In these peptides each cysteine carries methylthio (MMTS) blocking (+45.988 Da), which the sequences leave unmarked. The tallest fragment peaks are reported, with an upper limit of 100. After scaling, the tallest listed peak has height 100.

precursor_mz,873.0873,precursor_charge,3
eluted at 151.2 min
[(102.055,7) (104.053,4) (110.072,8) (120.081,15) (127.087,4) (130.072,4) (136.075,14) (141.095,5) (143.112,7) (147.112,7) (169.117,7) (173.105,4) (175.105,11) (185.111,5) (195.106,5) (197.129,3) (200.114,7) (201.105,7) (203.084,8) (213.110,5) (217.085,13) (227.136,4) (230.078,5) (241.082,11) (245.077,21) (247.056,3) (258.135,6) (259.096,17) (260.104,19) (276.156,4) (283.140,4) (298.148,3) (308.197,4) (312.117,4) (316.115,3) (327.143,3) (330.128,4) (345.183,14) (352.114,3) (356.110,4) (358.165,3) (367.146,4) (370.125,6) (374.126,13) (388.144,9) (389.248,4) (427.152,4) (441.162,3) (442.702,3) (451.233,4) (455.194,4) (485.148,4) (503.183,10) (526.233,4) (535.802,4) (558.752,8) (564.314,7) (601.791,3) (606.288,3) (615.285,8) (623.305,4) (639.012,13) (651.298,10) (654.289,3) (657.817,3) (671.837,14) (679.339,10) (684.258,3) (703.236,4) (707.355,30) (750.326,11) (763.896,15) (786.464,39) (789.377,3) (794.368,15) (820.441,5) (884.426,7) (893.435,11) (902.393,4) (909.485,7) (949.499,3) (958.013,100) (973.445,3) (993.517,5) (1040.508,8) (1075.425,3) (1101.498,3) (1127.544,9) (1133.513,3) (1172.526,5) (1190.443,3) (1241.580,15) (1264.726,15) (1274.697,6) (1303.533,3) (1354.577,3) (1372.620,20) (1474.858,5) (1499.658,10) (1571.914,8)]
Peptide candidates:
- DEEEEAPPCPPIPSHGSILALLEK (prob. 90%)
Elemental formula: C114H181N27O39S2
Calculated monoisotopic mass: 2616.2451 Da
Precursor error: -1.9 ppm
Share of listed intensity explained: 35%
Bond coverage: 10 of 23
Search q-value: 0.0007
Measured neutral mass: 2616.240 Da
Order not fixed by the main ion series: D1-E2, P8-C9, P11-I12, P13-L22
Fragment matches:
y18++ 958.013
y15++ 786.464
b2 245.077
y12 1264.726
b3 374.126
a2 217.085
internal-PPCPPI 651.298
y15 1571.914
immonium H 110.072
y17++ 909.485
y1 147.112
immonium E 102.055
y14 1474.858
y19++ 993.517
b3-H2O 356.110
y2 276.156
b4-H2O 485.148
internal-EEA 330.128
internal-PPI 308.197
internal-EEA-H2O 312.117
b6 703.236
internal-PPCP 441.162
y18-NH3++ 949.499

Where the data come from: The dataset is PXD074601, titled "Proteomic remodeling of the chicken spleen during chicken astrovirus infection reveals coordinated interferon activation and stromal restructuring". Source species: Gallus gallus. Sample details: strain: specific-pathogen-free White Leghorn; material: spleen; time: 4 days post-infection. Protease for the digest: trypsin. Data were collected on Q Exactive.